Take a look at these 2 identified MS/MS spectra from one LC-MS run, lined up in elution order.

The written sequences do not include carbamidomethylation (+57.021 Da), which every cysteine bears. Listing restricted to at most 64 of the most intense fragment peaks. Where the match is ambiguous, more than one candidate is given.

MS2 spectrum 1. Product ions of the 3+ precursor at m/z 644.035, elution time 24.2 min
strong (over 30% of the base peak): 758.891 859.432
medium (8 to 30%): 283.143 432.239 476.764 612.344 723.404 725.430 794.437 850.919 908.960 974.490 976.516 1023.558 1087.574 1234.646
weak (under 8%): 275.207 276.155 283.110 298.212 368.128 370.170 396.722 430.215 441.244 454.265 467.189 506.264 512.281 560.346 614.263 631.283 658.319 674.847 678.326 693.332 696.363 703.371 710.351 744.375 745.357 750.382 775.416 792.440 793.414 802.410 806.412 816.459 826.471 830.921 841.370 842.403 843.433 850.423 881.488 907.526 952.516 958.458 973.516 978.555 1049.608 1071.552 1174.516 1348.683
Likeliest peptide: RIVNEPTAAALAYGLDKK, probability 0.90
Bond coverage: 8 of 17; From protein: Chaperone protein DnaK (dnaK, A0AAE6KSK2)
Marked peaks: y2 = 275.21, y5 = 560.35, y6 = 723.40, y7 = 794.44, y8 = 907.53, y8^2 = 454.27, y9 = 978.56, y10 = 1049.61, b5 = 612.34, b8 = 881.49, b8^2 = 441.24, b9 = 952.52, b9^2 = 476.76, b10 = 1023.56, b10^2 = 512.28, b7-18 = 792.44, b7-17 = 793.41, b7-18^2 = 396.72, b8-18^2 = 432.24
Another precursor seems to contribute: LVGGSPANFLDVGGGANKEK (3+), giving y2 = 276.16, b8 = 696.36, y7 = 703.37, b9 = 843.43, y10 = 974.49, b11 = 1071.55, y11 = 1087.57, y12 = 1234.65, y13 = 1348.68

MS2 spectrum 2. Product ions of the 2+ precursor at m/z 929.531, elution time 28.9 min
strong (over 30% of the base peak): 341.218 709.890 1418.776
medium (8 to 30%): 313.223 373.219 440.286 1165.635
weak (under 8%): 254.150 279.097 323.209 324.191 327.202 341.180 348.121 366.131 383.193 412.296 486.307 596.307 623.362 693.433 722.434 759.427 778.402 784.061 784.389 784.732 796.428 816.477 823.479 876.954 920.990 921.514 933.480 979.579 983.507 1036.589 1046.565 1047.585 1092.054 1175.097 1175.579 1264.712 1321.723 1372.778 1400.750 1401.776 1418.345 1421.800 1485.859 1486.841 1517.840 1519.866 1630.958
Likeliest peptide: NLLVPGVEGGVTVHIPTR, probability 0.99
Bond coverage: 13 of 17
Marked peaks: y3 = 373.22, y4 = 486.31, y5 = 623.36, y6 = 722.43, y7 = 823.48, y9 = 979.58, y10 = 1036.59, y11 = 1165.64, y12 = 1264.71, y13 = 1321.72, y14 = 1418.78, y14^2 = 709.89, y15 = 1517.84, y15^2 = 759.43, y16 = 1630.96, b3 = 341.22, b4 = 440.29, b7 = 693.43, b14 = 1372.78, b15 = 1485.86, y14-18 = 1400.75, y14-17 = 1401.78, b3-18 = 323.21, b3-17 = 324.19, a3 = 313.22, a4 = 412.30, int(VPG) = 254.15, int(PGVE) = 383.19

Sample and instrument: Organism of origin: Myxococcus xanthus. The study asks how the diguanylate cyclase DmxA is recruited to the cell division site in Myxococcus xanthus and how its cytokinesis-timed c-di-GMP burst yields phenotypically similar daughter cells. Proximity labelling with miniTurbo-tagged baits (DmxA, FtsK) versus an sfGFP-miniTurbo control was used in cephalexin-treated cells to find divisome partners. The sample: material: cells; treatment: biotin 100 µM and cephalexin 35 µg/ml; time: 4 h; medium: 1% CTT liquid medium; extract: streptavidin enrichment of biotinylated proteins, on-bead tryptic digest. Proteins were digested with trypsin. Instrument: Orbitrap Exploris 480, HCD.